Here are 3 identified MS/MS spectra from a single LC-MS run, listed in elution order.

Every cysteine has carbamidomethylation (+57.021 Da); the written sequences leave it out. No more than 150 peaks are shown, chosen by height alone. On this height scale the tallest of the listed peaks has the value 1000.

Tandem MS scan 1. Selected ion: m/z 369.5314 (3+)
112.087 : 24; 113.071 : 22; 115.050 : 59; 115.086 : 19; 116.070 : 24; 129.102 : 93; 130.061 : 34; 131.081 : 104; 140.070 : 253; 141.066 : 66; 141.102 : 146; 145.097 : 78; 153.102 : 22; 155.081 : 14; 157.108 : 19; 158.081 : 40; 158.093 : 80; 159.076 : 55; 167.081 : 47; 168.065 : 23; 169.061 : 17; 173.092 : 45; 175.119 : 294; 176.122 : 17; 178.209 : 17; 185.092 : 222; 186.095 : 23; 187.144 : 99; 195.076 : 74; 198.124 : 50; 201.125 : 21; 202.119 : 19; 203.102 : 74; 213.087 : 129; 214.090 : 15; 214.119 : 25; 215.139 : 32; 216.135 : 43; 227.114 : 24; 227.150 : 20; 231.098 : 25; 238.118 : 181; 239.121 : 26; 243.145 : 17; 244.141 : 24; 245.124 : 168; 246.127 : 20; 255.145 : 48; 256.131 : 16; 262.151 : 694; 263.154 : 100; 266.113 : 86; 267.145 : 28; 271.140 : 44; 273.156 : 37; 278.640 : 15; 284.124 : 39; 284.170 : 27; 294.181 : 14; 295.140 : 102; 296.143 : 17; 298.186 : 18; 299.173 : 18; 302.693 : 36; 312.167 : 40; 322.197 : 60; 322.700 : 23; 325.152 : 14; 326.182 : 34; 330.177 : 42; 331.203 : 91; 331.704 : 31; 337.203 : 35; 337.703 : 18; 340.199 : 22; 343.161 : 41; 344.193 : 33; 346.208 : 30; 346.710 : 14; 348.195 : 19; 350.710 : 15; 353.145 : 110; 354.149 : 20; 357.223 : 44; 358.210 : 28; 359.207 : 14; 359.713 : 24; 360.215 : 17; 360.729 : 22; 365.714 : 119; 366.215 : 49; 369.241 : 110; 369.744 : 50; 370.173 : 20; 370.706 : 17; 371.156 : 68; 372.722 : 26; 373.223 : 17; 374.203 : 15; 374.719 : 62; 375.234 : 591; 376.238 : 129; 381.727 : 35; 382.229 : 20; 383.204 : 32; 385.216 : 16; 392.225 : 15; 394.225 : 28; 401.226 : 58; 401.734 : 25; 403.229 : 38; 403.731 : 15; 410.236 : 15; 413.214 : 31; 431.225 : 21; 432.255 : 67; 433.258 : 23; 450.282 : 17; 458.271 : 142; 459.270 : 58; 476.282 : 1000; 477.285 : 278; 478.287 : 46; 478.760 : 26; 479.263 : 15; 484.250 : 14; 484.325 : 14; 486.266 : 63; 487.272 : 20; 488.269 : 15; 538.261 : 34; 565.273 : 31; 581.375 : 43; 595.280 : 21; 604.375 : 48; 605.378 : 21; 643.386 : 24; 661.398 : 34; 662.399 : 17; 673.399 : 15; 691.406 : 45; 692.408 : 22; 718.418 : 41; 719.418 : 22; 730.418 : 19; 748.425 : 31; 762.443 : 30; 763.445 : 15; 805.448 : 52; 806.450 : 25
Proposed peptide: ETASK(gg)TLSR (0.99)
PTMs: a diglycine remnant of ubiquitin on K5; Formula: C44H79N15O18; Protein match: E3 ubiquitin-protein ligase RNF213 (RNF213, Q63HN8); Location: 3983-3991; Taxon: Homo sapiens; Precursor neutral mass: 1105.572 Da
Matched peaks: 112.087 -> imm. R-17, 131.081 -> internal-AS-28, 141.066 -> internal-AS-18, 145.097 -> internal-TA-28, 155.081 -> internal-TA-18, 157.108 -> y_1-18, 158.093 -> y_1-17, 159.076 -> internal-AS, 173.092 -> internal-TA, 175.119 -> y_1, 176.122 -> y_1 M+1, 187.144 -> internal-TL-28, 201.125 -> internal-LS, 203.102 -> a_2, 213.087 -> b_2-18, 214.090 -> b_2-18 M+1, 215.139 -> internal-TL, 231.098 -> b_2, 244.141 -> y_2-18, 245.124 -> y_2-17, 246.127 -> y_2-17 M+1, 262.151 -> y_2, 263.154 -> y_2 M+1, 284.124 -> b_3-18, 312.167 -> internal-SK(gg)-18, 326.182 -> internal-K(gg)T-18, 330.177 -> internal-SK(gg), 344.193 -> internal-K(gg)T, 350.710 -> y_5-18^2, 357.223 -> y_3-18, 358.210 -> y_3-17, 359.713 -> y_5^2, 360.215 -> y_5^2 M+1, 371.156 -> b_4-18, 375.234 -> y_3, 376.238 -> y_3 M+1, 394.225 -> y_6-18^2, 403.229 -> y_6^2, 403.731 -> y_6^2 M+1, 413.214 -> internal-SK(gg)T-18, 431.225 -> internal-SK(gg)T, 458.271 -> y_4-18, 476.282 -> y_4, 477.285 -> y_4 M+1, 478.287 -> y_4 M+2, 718.418 -> y_5, 719.418 -> y_5 M+1, 805.448 -> y_6, 806.450 -> y_6 M+1

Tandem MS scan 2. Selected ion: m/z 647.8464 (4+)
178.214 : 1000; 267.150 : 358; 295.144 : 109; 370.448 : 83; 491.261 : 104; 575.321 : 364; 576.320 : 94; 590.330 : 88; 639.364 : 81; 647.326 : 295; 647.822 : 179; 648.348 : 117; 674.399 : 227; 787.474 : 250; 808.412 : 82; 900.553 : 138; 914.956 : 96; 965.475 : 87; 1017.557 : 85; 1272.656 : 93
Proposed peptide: FFEMIENHPLSTK(gg)LLVPSLMK (0.90)
PTMs: a diglycine remnant of ubiquitin on K13; Formula: C119H190N28O32S2; Protein match: Ubiquitin conjugation factor E4 B (UBE4B, O95155); Location: 952-972; Taxon: Homo sapiens; Precursor neutral mass: 2587.356 Da
Matched peaks: 267.150 -> a_2, 295.144 -> b_2, 575.321 -> y_5, 576.320 -> y_5 M+1, 674.399 -> y_6, 787.474 -> y_7, 900.553 -> y_8, 1017.557 -> y_17^2

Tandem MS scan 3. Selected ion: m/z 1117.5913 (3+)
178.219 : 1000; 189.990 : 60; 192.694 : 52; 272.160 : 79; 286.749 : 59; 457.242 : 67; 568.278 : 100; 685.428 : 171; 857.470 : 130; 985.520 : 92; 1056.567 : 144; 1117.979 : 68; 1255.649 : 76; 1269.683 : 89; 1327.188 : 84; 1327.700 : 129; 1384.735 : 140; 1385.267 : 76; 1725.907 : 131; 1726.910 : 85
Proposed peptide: SALANQIDWTEIGLIVK(gg)EAQAQGDPVASAIK (0.90)
PTMs: a diglycine remnant of ubiquitin on K17; Formula: C147H240N40O49; Protein match: Ribosome quality control complex subunit NEMF (NEMF, O60524); Location: 367-397; Taxon: Homo sapiens; Precursor neutral mass: 3349.752 Da
Matched peaks: 272.160 -> b_3, 457.242 -> b_5, 568.278 -> b_6-17, 685.428 -> y_7, 857.470 -> y_9, 985.520 -> y_10, 1056.567 -> y_11, 1255.649 -> y_13, 1269.683 -> y_23^2, 1327.188 -> y_24^2, 1327.700 -> y_24^2 M+1, 1725.907 -> y_16, 1726.910 -> y_16 M+1

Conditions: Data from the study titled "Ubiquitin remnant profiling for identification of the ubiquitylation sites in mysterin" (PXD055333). This sample is of Homo sapiens origin. Sample details: strain: HEK293T; material: cells; genotype: mysterin RING finger mutant (H4014N) overexpression; extract: K-ε-GG ubiquitin remnant peptide enrichment. The proteins had been digested by trypsin. The measurements used Orbitrap Fusion Lumos as the mass spectrometer and HCD for fragmentation.